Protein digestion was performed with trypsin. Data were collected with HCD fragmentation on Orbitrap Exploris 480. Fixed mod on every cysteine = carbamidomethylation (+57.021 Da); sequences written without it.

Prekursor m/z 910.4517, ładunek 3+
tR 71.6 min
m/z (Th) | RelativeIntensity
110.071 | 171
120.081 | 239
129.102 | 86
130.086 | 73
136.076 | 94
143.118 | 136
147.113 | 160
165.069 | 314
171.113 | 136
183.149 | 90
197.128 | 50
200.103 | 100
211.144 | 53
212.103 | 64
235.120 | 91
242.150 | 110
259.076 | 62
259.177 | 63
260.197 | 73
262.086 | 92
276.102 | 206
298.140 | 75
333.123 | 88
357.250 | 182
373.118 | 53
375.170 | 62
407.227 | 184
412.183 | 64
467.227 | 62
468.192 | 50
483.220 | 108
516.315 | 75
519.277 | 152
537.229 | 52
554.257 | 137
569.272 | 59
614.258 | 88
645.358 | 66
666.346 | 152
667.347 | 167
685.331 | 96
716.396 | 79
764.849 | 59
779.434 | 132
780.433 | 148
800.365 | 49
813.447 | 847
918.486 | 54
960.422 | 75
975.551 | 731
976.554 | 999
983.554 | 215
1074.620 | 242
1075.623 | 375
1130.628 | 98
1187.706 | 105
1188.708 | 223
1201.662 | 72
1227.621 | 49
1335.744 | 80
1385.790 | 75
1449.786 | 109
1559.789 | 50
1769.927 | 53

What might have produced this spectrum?
M[Oxidation]QGYDVLHPIGWDAFGLPAENAAIK (99%)

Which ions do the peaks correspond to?
  110.07 Imm-H
  120.08 Imm-F
  129.10 y1-H2O
  130.09 y1-NH3
  136.08 Imm-Y
  147.11 y1
  212.10 b2-CH4SO
  259.08 b2-NH3
  260.20 y2
  276.10 b2
  298.14 int(PAE)
  333.12 b3
  407.23 y8 2+
  412.18 int(PAEN)
  483.22 int(PAENA)
  516.32 y5
  554.26 int(PAENAA)
  569.27 int(PIGWD)
  645.36 y6
  716.40 y7
  764.85 b13 2+
  800.37 b14 2+
  813.45 y8
  960.42 b8
  983.55 y10
  1130.63 y11
  1201.66 y12
  1227.62 y23 2+
  1559.79 y15
  1769.93 y17
Further peaks fit a co-eluting peptide: GLAQNM[Oxidation]IVPVLFGSVEK/2 at m/z 909.49, with b2 171.11, b3 242.15, y5 519.28, y6 666.35, y7 779.43, y9 975.55, y10 1074.62, y11 1187.71